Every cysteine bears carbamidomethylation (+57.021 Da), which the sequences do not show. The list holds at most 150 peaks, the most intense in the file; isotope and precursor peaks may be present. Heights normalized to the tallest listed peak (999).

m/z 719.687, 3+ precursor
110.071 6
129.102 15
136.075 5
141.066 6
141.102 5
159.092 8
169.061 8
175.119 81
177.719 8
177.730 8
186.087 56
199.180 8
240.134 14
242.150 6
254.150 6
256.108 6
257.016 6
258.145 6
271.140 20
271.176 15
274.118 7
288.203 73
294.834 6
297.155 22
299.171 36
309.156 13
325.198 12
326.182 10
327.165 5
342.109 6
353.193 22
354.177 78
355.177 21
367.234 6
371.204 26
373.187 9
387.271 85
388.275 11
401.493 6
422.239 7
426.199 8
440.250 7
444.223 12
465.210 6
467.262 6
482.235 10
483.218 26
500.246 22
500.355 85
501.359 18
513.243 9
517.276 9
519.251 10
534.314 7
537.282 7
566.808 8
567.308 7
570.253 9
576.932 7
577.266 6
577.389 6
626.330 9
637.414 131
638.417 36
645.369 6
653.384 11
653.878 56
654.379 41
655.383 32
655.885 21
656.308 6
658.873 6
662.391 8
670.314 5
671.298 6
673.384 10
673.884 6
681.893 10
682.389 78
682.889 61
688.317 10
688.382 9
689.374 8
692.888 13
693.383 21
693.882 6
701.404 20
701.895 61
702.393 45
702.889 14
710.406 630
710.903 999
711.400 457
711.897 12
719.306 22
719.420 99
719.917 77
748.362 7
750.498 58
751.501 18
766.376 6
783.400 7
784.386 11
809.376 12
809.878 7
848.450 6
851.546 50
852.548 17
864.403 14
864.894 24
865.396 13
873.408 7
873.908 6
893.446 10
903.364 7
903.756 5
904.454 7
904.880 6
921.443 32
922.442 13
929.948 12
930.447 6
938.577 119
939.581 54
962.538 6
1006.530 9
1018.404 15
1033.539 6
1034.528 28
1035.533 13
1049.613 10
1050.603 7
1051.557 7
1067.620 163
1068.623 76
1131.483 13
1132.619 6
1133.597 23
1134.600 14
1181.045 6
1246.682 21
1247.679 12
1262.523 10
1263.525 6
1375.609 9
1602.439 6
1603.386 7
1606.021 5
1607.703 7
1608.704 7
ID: ANLIQK[GG]LMIDCSHGNSNK (strong)
Elemental formula: C88H149N29O30S2; Calculated monoisotopic mass: 2156.0467 Da; Explained intensity: 6%; Bonds covered: 10 of 17; Precursor neutral mass: 2156.039 Da; Residues whose order the peaks leave open: A1-N2, D10-S12, G14-K18
Peak labels: 110.071 (H immonium) | 129.102 (y1-H2O) | 169.061 (b2-NH3) | 186.087 (b2) | 271.176 (a3) | 299.171 (b3) | 444.223 (y4-H2O) | 519.251 (y5) | 656.308 (y6) | 809.376 (y13++) | 809.878 (y13++ M+1) | 864.403 (y14-H2O++) | 864.894 (y14-NH3++) | 865.396 (y14-NH3++ M+1) | 873.408 (y14++) | 873.908 (y14++ M+1) | 929.948 (y15++) | 930.447 (y15++ M+1) | 1018.404 (y9) | 1131.483 (y10) | 1262.523 (y11) | 1263.525 (y11 M+1) | 1375.609 (y12)

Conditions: Taxonomy: Phaffia rhodozyma. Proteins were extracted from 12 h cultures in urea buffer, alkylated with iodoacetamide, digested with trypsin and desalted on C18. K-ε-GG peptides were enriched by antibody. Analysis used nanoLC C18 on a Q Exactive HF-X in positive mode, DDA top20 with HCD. Recorded for this sample: strain: CBS 6938; material: cells; time: 12 h culture; extract: K-ε-GG ubiquitin remnant peptide enrichment. Enzymatic digestion was performed using trypsin. Fragmentation: HCD; instrument: Q Exactive HF-X.